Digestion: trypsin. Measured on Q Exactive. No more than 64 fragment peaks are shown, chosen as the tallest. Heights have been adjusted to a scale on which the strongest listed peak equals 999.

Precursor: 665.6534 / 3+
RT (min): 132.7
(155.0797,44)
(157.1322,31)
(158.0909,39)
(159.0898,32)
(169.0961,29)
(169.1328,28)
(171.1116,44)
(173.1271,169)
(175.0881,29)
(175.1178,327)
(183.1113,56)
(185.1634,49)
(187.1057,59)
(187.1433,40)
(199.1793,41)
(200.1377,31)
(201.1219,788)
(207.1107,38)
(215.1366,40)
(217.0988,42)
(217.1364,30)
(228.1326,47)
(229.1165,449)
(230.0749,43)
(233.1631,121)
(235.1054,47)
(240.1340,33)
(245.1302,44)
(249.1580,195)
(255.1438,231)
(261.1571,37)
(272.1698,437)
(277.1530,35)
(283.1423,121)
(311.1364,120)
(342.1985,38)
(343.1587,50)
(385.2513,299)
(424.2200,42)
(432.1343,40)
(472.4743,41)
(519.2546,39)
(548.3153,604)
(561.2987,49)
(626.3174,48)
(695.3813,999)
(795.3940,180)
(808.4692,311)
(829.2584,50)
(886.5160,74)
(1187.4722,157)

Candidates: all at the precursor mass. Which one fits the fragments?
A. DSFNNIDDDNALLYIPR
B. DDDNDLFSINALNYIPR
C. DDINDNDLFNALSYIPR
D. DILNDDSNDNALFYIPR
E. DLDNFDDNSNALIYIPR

Candidate D, DILNDDSNDNALFYIPR. In terms of matched b and y ions, the counts are 4 for A, 4 for B, 4 for C, 9 for D and 5 for E.

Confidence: firm
Peak identities:
158.0909: y1-NH3
175.1178: y1
200.1377: LN-CO internal
201.1219: a2
228.1326: LN internal
229.1165: b2
230.0749: ND internal
233.1631: LF-CO internal
249.1580: YI-CO internal
255.1438: y2-NH3
261.1571: LF internal
272.1698: y2
277.1530: YI internal
283.1423: FY-CO internal
311.1364: FY internal
342.1985: b3
343.1587: LND internal
385.2513: y3
424.2200: LFY internal
432.1343: NDDS internal
548.3153: y4
695.3813: y5
808.4692: y6
1187.4722: b11